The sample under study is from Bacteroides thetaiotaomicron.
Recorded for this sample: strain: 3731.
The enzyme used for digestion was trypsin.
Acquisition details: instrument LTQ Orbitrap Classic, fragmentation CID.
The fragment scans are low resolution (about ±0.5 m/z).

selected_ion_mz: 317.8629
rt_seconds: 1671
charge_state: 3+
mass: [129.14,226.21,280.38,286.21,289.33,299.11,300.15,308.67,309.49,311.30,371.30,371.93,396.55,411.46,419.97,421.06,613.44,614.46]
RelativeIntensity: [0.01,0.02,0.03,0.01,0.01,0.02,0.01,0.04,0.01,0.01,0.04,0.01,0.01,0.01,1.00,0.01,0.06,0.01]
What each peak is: y5+ 613.44 | y6++ 371.30 | y7++ 419.97 | y7+++ 280.38 | y5+ isotope 614.46
Possible sequences:
  LPKPNLNR (confident)
PTMs: none | Elemental formula: C42H74N14O11 | Share of listed intensity explained: 85% | Backbone bonds with an ion: 3 of 7 | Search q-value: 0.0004 | Neutral mass: 950.567 Da | Residues the ladder does not order: P4-R8